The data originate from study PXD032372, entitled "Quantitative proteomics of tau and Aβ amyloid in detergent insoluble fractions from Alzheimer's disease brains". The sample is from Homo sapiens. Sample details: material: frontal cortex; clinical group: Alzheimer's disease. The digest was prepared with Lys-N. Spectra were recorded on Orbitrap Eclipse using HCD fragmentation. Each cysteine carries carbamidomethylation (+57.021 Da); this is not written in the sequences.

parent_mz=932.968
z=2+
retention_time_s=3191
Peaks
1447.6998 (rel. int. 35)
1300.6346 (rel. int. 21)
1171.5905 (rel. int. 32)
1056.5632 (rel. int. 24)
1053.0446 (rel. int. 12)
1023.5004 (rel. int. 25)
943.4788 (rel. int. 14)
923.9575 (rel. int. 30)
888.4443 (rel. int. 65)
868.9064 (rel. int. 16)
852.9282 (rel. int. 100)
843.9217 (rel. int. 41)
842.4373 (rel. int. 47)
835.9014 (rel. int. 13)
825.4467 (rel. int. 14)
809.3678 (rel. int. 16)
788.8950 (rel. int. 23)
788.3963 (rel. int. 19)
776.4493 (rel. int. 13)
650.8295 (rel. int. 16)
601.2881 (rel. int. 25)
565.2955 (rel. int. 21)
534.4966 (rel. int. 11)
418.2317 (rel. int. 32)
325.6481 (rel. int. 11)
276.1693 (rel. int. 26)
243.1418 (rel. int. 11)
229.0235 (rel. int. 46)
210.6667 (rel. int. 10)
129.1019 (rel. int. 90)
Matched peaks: y4 418.2317 | y5 565.2955 | y7 809.3678 | y9 1023.5004 | y15^2+ 868.9064 | b2 243.1418 | b5 601.2881 | b7 842.4373 | b8 943.4788 | b9 1056.5632 | b10 1171.5905 | b11 1300.6346 | b11^2+ 650.8295 | b12 1447.6998 | b13^2+ 788.3963 | b14^2+ 852.9282 | b15^2+ 888.4443 | b14-H2O^2+ 843.9217 | prec-H2O^2+ 923.9575 | int(FK) 276.1693 | b13^2+ M+1 788.8950
Putative peptide: KNKDDQITLDEFKEAA, 99%
Chemical formula: C80H129N21O30 | Calculated monoisotopic mass: 1863.9214 Da | Intensity explained: 74% | Bonds covered: 12 of 15 | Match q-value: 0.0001 | Protein: Visinin-like protein 1 (VSNL1, P62760) | Residues: 160-175 | Organism: Homo sapiens | Precursor neutral mass: 1863.921 Da